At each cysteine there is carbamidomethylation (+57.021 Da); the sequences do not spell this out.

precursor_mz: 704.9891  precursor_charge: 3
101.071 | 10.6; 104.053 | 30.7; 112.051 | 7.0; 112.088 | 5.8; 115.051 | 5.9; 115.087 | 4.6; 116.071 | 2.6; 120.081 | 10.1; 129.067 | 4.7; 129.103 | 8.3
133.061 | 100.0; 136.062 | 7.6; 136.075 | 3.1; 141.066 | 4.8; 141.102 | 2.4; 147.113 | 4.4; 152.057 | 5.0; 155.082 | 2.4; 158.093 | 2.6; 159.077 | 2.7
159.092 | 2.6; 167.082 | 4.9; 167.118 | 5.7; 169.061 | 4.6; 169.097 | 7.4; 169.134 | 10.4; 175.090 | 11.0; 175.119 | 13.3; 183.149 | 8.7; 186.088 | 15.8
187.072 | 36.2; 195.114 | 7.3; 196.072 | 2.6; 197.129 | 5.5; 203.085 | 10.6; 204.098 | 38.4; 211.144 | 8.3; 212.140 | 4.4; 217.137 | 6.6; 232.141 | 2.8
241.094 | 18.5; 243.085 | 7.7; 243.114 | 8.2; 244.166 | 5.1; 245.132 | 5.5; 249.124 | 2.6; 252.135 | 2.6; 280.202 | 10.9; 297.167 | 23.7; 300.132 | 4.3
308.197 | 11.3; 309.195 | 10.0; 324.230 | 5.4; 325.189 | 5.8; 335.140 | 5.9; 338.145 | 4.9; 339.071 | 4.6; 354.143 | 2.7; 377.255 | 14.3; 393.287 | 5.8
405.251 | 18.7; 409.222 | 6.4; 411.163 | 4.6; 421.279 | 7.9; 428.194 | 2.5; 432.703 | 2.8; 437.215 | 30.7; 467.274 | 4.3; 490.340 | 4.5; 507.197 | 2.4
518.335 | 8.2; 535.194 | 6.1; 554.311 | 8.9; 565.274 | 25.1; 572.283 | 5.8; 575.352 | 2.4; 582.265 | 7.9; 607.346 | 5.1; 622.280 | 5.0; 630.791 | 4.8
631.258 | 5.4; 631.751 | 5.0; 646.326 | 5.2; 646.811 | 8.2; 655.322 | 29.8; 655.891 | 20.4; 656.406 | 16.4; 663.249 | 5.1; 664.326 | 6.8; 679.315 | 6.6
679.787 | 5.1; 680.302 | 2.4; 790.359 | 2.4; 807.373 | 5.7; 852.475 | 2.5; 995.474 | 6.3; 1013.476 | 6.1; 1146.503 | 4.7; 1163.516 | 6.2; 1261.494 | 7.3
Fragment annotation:
133.061: y(1)
204.098: y(2)
335.140: y(3)
852.475: y(8)
115.051: b(2)
339.071: b(4)
535.194: b(6)
663.249: b(7)
1261.494: b(15)
186.088: y(2)-H2O
187.072: y(2)-NH3
241.094: b(4)-H3PO4
338.145: b(5)-H3PO4
437.215: b(6)-H3PO4
565.274: b(7)-H3PO4
679.315: b(9)-H3PO4
807.373: b(10)-H3PO4
1163.516: b(15)-H3PO4
507.197: a(6)
252.135: GPP internal
300.132: GGQG internal
308.197: PPL internal
324.230: PLL internal
325.189: PVQ internal
405.251: PPPL internal
421.279: PPLL internal
518.335: PPPLL internal
101.071: imm. Q
104.053: imm. M
Top candidate: GGGS(+79.97)PVQGGQGQGGGPPPLLMAN
Confidence in the match: 99%
Could also be: none
Modifications: phosphorylation on S4; Elemental formula: C85H138N27O32PS; Error: -0.2 ppm; Share of listed intensity explained: 47%; Backbone bonds with an ion: 8 of 22; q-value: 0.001; From protein: Phospholipid-binding protein (NCU02026, Q1K923); Precursor neutral mass: 2111.945 Da; Peptide ends: one end was not made by the enzyme; Stretches of unproven order: G3-S4, P5-V6, G8-G15, P16-L20

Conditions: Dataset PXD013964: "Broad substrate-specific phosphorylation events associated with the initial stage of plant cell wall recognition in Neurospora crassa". The origin of the sample is Neurospora crassa. For digestion, trypsin was used. The instrument in this experiment was Q Exactive.